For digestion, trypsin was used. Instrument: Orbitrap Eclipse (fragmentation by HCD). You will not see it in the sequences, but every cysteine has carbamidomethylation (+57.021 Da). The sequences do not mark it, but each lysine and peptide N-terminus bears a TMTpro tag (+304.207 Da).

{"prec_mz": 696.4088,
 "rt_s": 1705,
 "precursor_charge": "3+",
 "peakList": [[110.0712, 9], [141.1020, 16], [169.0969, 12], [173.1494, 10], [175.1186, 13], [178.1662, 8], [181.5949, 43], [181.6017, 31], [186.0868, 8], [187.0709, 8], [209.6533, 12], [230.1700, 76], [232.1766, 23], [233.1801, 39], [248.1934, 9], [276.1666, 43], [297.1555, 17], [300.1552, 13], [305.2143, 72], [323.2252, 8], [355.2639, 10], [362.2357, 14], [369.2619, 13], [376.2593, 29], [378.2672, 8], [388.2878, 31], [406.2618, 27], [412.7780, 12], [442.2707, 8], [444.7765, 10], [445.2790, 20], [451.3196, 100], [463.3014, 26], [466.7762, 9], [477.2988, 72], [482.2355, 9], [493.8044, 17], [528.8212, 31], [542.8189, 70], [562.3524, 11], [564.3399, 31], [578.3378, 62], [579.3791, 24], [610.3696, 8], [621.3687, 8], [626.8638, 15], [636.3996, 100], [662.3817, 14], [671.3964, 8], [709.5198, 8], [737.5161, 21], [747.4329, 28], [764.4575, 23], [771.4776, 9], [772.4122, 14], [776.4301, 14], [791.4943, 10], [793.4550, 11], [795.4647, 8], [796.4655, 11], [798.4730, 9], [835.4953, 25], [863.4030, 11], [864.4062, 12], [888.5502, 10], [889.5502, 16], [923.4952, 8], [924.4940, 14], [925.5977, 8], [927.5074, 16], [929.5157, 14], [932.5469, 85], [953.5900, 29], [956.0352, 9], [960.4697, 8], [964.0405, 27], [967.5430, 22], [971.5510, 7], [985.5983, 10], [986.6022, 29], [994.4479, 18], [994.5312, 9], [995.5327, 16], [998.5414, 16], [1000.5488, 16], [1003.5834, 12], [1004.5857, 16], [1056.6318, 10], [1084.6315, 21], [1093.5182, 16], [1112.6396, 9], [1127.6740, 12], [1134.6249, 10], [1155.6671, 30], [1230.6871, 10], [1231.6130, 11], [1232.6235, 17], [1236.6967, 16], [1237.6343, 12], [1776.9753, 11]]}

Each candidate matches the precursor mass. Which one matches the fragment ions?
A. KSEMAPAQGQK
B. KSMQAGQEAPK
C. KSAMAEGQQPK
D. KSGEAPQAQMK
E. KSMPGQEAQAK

A (KSEMAPAQGQK).

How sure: 99%
Peak labels:
- y3, 636.40
- y1, 451.32
- y6, 932.55
- b3^2+, 477.30
- intact tag, 305.21
- b4^2+, 542.82
- b5^2+, 578.34
- b5, 1155.67
- b3, 953.59
- y4-17, 747.43
- y5, 835.50
- y2, 579.38
- y4, 764.46
- b4, 1084.63
- b1, 737.52
- int PAQ, 297.16
- b6^2+, 626.86
- b7^2+, 662.38
- b1^2+, 369.26
- y7, 1003.58
- b2^2+, 412.78
- a5, 1127.67
- y2-17, 562.35
- y8, 1134.62
- a4, 1056.63
- y6^2+, 466.78
- int PAQGQ, 482.24
- a1, 709.52
- a3, 925.60